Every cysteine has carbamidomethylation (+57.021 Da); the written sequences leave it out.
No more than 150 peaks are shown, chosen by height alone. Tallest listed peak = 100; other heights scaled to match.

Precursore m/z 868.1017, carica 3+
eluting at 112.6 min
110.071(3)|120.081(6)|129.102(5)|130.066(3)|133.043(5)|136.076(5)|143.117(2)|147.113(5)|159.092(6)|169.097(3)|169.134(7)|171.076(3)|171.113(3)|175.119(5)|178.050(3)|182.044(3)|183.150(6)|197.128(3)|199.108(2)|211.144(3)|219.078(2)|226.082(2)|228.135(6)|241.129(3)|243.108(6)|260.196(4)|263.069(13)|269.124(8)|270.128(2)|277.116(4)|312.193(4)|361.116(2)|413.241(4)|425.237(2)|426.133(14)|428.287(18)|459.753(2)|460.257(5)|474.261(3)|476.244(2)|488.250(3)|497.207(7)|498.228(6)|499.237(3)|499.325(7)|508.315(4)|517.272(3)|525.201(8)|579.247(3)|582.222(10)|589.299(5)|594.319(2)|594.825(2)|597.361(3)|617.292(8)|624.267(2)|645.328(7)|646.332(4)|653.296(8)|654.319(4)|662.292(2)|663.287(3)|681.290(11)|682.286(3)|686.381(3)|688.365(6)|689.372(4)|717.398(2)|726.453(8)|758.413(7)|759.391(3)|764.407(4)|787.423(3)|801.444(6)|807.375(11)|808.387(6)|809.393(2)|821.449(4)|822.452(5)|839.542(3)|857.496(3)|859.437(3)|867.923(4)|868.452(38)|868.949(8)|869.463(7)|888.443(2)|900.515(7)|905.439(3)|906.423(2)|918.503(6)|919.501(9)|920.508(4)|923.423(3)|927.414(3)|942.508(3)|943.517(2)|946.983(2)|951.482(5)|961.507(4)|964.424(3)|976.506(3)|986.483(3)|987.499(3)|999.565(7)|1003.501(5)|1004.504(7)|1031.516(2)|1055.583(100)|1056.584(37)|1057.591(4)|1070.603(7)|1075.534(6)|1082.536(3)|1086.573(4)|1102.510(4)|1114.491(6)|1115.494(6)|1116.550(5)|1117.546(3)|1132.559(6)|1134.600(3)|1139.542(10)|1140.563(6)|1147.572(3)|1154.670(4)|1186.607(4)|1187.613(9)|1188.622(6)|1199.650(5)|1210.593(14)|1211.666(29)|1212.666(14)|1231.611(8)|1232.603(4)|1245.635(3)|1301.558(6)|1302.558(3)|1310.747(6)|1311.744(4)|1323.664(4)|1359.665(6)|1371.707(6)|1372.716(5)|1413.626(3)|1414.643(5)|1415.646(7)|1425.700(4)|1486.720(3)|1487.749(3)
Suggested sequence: RYPVGSM(ox)PVIDPSTGEVLVDELGR (90%)
Share of listed intensity explained: 12%
From protein: Dehydrogenase (pRL110236, Q1M6F0)
Protein positions: 766-789
Observed mass: 2601.283 Da
Order not shown by the fragments: R1-M7, P8-V9, P12-S13, G15-E16, E21-G23
Peak assignments: 175.119 y1 | 474.261 y4 | 589.299 y5 | 688.365 y6 | 801.444 y7 | 900.515 y8 | 1086.573 y10 | 1187.613 y11 | 594.319 y11++ | 1371.707 y13 | 1486.720 y14 | 807.375 b7 | 1003.501 b9 | 1231.611 b11 | 986.483 b9-NH3 | 136.076 imm. Y | 594.825 y11++ isotope | 689.372 y6 isotope | 1188.622 y11 isotope | 1232.603 b11 isotope | 1372.716 y13 isotope
Likely also present: EAFDKSVGAVAGLCEACINIAPALK [z=3] - 147.113 y1 | 260.196 y2 | 428.287 y4 | 499.325 y5 | 726.453 y7 | 905.439 b9 | 999.565 y9 | 1004.504 b10 | 1070.603 y10 | 1075.534 b11 | 1132.559 b12 | 1199.650 y11 | 1359.665 y12

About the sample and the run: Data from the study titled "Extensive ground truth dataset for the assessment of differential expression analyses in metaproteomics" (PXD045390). The protein sample was treated with trypsin for digestion. Setup: Orbitrap Exploris 480, HCD.